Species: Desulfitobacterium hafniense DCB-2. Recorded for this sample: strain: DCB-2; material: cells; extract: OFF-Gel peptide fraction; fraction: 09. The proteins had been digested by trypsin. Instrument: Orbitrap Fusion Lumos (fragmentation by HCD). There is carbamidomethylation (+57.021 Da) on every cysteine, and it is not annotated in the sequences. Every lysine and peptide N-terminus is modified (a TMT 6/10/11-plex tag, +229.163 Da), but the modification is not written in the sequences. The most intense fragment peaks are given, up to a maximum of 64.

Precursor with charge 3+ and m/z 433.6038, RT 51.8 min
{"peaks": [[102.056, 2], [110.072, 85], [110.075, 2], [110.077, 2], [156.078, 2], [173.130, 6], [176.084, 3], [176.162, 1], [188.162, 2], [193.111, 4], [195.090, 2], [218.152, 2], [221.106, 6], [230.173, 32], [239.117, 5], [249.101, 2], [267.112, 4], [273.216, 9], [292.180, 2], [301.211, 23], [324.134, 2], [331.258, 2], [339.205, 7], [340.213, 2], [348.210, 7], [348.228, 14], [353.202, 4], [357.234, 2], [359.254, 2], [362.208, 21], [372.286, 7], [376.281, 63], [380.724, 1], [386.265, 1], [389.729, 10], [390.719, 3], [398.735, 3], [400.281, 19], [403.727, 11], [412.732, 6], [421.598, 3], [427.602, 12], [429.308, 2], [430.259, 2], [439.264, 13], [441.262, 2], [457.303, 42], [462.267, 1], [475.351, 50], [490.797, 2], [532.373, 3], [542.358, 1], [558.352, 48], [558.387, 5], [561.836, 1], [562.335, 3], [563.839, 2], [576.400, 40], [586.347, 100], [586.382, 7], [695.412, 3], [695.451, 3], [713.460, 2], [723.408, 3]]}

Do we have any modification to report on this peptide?
No modifications to list.

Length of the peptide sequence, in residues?
The peptide has 8 residues.

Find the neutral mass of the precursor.
That works out to 1297.790 Da: (m/z − 1.00728) × 3.

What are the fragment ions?
y1 at 376.28, y2 at 475.35, y3 at 576.40, y4 at 713.46, y4++ at 357.23, b1 at 301.21, b2 at 400.28, b3 at 457.30, b4 at 586.35, b5 at 723.41, b5++ at 362.21, b6++ at 412.73, b7++ at 462.27, y1-NH3 at 359.25, y3-H2O at 558.39, y4-H2O at 695.45, y4-H2O++ at 348.23, y6-H2O++ at 441.26, y7-H2O++ at 490.80, b5-H2O++ at 353.20, b6-H2O++ at 403.73, a1 at 273.22, a2 at 372.29, a3 at 429.31, a4 at 558.35, a5 at 695.41, precursor-H2O+++ at 427.60, internal HT-H2O at 221.11, internal HT at 239.12, internal EH-H2O at 249.10, internal EH at 267.11, internal GEH at 324.13, E immonium at 102.06, H immonium at 110.07, cleaved tag at 230.17

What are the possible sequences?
{"AVGEHTVK": "99%"}

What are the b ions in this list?
b1, b2, b3, b4, b5, b6 and b7.

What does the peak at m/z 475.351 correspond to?
m/z 475.351, ion y2, the last 2 residues (VK), charge 1+.